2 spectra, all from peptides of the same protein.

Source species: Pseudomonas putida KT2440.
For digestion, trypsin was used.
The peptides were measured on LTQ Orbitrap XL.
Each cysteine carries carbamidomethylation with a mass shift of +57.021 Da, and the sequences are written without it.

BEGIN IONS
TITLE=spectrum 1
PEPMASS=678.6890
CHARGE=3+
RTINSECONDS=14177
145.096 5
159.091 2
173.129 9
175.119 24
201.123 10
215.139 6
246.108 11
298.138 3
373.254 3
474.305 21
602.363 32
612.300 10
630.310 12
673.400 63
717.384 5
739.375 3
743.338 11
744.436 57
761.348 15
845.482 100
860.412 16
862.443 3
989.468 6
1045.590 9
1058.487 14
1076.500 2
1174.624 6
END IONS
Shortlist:
- TGSLGDVMVESITAAQTVVR	0.99
Identified fragments:
- 175.119: y1
- 373.254: y3
- 474.305: y4
- 602.363: y5
- 673.400: y6
- 744.436: y7
- 845.482: y8
- 1045.590: y10
- 1174.624: y11
- 246.108: b3
- 630.310: b7
- 761.348: b8
- 860.412: b9
- 989.468: b10
- 1076.500: b11
- 612.300: b7-H2O
- 743.338: b8-H2O
- 1058.487: b11-H2O
- 173.129: internal SL-CO
- 201.123: internal SL
- 215.139: internal IT

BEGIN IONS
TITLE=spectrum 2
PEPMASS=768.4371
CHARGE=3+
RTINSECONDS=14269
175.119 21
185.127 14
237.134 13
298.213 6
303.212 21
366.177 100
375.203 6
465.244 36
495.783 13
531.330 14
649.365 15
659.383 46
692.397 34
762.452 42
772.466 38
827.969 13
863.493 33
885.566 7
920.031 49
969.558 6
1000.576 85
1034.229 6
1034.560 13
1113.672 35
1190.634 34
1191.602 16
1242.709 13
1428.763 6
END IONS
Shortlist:
- VEHVLALLDAEIDLLQVEKR	0.99
Identified fragments:
- 175.119: y1
- 303.212: y2
- 531.330: y4
- 659.383: y5
- 772.466: y6
- 885.566: y7
- 1000.576: y8
- 1113.672: y9
- 1242.709: y10
- 1428.763: y12
- 827.969: y14++
- 863.493: y15++
- 920.031: y16++
- 969.558: y17++
- 692.397: y18+++
- 366.177: b3
- 465.244: b4
- 649.365: b6
- 762.452: b7
- 495.783: b9++
- 1190.634: b11
- 185.127: internal LA
- 237.134: internal HV
- 298.213: internal LAL

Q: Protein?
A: Lon protease (lon-II, Q88KI8).

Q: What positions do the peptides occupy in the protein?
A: VEHVLALLDAEIDLLQVEKR (189-208), TGSLGDVMVESITAAQTVVR (622-641).

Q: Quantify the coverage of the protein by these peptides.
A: 40 of its 798 residues (5%).